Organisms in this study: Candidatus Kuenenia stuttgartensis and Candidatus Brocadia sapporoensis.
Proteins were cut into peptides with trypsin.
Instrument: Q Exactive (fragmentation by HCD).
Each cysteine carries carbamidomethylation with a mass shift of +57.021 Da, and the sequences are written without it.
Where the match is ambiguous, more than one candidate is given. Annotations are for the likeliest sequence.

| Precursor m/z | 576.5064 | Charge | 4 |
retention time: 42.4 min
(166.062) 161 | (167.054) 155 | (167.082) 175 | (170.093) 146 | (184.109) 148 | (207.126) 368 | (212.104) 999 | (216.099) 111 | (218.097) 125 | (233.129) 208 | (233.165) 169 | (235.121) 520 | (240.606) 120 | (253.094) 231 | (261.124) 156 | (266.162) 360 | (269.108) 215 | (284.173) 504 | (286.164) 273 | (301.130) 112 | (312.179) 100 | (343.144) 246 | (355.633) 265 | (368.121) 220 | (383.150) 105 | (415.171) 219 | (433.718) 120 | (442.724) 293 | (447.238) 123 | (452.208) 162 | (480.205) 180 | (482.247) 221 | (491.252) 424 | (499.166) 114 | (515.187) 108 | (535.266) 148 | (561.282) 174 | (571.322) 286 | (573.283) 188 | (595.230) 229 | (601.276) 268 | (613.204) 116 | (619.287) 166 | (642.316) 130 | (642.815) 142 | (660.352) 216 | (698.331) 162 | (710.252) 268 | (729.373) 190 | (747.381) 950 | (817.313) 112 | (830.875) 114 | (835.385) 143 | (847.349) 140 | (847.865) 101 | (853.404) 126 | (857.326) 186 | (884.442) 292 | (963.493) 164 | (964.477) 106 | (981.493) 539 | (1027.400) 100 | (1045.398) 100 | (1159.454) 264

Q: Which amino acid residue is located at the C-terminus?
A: The residue is lysine (K).

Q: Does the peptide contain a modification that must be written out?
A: No modification to report.

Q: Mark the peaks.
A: {"284.173": "y2 +HK", "447.238": "y3 +Y", "561.282": "y4 +N", "660.352": "y5 +V", "747.381": "y6 +S", "884.442": "y7 +H", "442.724": "y7^2+", "981.493": "y8 +P", "491.252": "y8^2+", "642.316": "y11^2+ +STN", "830.875": "y14^2+ +DDF", "261.124": "b2 +YP", "266.162": "y2-H2O", "729.373": "y6-H2O", "433.718": "y7-H2O^2+", "963.493": "y8-H2O", "964.477": "y8-NH3", "482.247": "y8-H2O^2+", "233.129": "a2", "343.144": "int(PNM)", "368.121": "int(HDD)", "383.150": "int(NMH)", "415.171": "int(NYH)", "480.205": "int(PNMH)", "499.166": "int(MHDD)", "515.187": "int(HDDF)", "535.266": "int(PHSVN)", "595.230": "int(PNMHD)", "698.331": "int(PHSVNY)", "642.815": "y11^2+ isotope"}

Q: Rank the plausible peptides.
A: YPNMHDDFSTNPHSVNYHK (confident)

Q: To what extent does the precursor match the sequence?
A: The error is +4.5 ppm relative to the theoretical m/z of 576.5038.

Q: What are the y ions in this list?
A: y2, y3, y4, y5, y6, y7, y8, y11 and y14.